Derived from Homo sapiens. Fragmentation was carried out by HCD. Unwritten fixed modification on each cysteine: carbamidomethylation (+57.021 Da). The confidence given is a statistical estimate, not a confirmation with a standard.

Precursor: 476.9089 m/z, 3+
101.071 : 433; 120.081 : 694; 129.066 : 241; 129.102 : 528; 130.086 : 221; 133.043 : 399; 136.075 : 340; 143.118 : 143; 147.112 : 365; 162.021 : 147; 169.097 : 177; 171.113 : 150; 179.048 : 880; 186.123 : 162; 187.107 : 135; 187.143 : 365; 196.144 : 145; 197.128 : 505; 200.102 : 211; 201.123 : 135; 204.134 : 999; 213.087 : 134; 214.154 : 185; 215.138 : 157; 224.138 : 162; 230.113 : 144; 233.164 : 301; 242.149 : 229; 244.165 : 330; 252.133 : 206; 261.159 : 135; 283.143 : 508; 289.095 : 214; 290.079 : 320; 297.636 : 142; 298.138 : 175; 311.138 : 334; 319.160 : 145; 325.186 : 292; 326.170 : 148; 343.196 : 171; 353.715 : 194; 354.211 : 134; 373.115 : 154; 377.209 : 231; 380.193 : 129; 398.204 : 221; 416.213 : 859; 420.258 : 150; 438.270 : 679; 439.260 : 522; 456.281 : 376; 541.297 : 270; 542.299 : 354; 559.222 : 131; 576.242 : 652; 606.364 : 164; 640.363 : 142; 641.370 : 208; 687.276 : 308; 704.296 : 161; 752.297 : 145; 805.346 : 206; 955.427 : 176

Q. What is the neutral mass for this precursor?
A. Taking the proton mass 1.00728 off the m/z and then multiplying by 3 gives 1427.705 Da.

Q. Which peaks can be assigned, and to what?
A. a1 = 101.071, y1-H2O = 129.102, y1-NH3 = 130.086, immonium C(cam) = 133.043, y1 = 147.112, internal PA = 169.097, y2-H2O = 186.123, y2-NH3 = 187.107, internal LT-CO = 187.143, internal LT-H2O = 197.128, y2 = 204.134, internal PD = 213.087, a2 = 214.154, internal LT = 215.138, b2-H2O = 224.138, internal TQ = 230.113, b2 = 242.149, internal QC = 289.095, y3 = 319.160, b3-H2O = 325.186, b3-NH3 = 326.170, b3 = 343.196, internal CPD = 373.115, y4-H2O = 398.204, y4 = 416.213, b4-H2O = 438.270, b4 = 456.281, y5 = 576.242, b6-H2O = 606.364, y6-NH3 = 687.276, y6 = 704.296, y7 = 805.346, y9-H2O = 955.427

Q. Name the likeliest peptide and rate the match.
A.
1. QLTLPATQCPDGK: 99%

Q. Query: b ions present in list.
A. b2, b3 and b4.

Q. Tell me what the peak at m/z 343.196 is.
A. Ion b3 is the peak at m/z 343.196: the first 3 residues (QLT), charge 1+.

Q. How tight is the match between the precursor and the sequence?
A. m/z calculated: 476.9099. Resulting error: -2.1 ppm.

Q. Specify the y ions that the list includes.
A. y1, y2, y3, y4, y5, y6 and y7.